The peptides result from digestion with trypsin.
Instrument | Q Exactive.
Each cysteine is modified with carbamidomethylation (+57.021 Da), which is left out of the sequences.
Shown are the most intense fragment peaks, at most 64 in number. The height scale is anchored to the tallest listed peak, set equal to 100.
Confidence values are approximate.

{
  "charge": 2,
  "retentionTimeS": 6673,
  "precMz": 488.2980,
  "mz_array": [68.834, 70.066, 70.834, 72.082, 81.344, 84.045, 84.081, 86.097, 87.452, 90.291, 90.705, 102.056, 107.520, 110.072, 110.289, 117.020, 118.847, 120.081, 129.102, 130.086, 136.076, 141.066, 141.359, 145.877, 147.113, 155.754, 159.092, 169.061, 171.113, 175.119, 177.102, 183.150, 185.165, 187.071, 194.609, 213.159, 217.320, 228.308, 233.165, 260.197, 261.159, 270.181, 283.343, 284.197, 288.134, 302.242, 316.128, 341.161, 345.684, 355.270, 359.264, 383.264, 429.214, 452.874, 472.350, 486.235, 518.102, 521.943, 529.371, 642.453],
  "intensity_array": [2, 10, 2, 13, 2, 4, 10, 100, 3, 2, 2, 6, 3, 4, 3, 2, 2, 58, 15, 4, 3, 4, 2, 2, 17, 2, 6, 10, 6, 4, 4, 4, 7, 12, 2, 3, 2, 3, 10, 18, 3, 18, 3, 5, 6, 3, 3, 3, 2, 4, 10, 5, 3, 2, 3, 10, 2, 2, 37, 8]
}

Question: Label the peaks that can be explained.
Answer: y1 (147.113); y2 (260.197); y3 (359.264); y4 (472.350); y5 (529.371); y6 (642.453); b2 (187.071); y1-H2O (129.102); y1-NH3 (130.086); b2-H2O (169.061); b3-H2O (316.128); b4-H2O (429.214); b5-H2O (486.235); a1 (102.056); internal IG (171.113); internal LV-CO (185.165); internal LV (213.159); internal FI-CO (233.165); internal FI (261.159); internal GLV (270.181); internal IGL (284.197); internal IGLV (383.264); Imm-V (72.082); Imm-E-H2O (84.045); Imm-K-NH3 (84.081); Imm-L/I (86.097); Imm-F (120.081)

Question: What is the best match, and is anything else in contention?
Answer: {"EGFIGLVLK": 0.99}

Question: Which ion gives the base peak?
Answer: Assignment for m/z 86.097: Imm-L/I, i.e. the immonium ion of leucine or isoleucine.

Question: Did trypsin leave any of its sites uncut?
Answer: No missed sites.

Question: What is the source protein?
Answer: Protein phosphatase 6 regulatory subunit 2 (ppp6r2a, A0A8P4KSE6), residues 147 to 155.